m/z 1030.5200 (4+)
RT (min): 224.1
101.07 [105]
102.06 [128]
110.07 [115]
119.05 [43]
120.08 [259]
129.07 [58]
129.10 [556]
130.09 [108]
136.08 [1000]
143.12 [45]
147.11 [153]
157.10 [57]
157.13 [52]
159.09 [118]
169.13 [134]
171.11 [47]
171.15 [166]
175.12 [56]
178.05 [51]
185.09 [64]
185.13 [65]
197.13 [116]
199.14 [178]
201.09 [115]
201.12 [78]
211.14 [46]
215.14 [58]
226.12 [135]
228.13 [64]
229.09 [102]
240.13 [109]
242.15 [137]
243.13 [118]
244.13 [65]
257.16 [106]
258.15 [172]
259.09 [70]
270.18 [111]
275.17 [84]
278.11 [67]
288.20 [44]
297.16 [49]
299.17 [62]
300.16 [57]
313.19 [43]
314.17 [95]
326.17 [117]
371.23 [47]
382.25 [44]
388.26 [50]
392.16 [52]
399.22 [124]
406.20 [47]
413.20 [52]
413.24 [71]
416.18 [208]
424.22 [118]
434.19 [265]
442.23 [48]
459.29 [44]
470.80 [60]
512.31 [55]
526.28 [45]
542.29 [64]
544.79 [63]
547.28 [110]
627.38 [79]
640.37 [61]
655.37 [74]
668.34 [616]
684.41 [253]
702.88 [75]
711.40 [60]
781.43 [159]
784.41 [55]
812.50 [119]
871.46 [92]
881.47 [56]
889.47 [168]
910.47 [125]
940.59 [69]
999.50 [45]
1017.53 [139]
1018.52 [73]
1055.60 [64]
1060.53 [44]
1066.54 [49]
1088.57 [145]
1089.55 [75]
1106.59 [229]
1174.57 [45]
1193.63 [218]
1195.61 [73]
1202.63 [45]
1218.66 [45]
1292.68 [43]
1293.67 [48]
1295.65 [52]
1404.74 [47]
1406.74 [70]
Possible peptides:
1. RDIQRAHRVVAELQAGTC(cam)FINNYNVSPVELPFGGYK 90%
Mods: carbamidomethylation on C18; Elemental formula: C183H284N54O53S; Calculated monoisotopic mass: 4118.0909 Da; Share of listed intensity explained: 47%; Protein: 4-trimethylaminobutyraldehyde dehydrogenase (ALDH9A1, P49189); Protein positions: 426-461; Precursor neutral mass: 4118.051 Da
Ion assignments:
101.07 imm(Q)
102.06 imm(E)
110.07 imm(H)
120.08 imm(F)
129.10 y1-H2O+
130.09 y1-NH3+
136.08 imm(Y)
147.11 y1+
270.18 int VVA
278.11 int GGY
300.16 int VAE
313.19 int LQA
314.17 int AEL
326.17 int PVE
392.16 int NNY
399.22 int VVAE
413.24 int VAEL
424.22 y4+
544.79 y10-H2O++
668.34 y6+
781.43 y7+
910.47 y8+
1088.57 y10-H2O+
1089.55 y10-NH3+
1106.59 y10+
1193.63 y11+
1218.66 b21++
1292.68 y12+
1293.67 y12+ M+1
1406.74 y13+

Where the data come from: Sample species: Homo sapiens. Recorded for this sample: material: peripheral blood mononuclear cells; treatment: inflammatory stimulation plus dexamethasone; extract: cytoplasmic proteins. How were the ions fragmented? By HCD.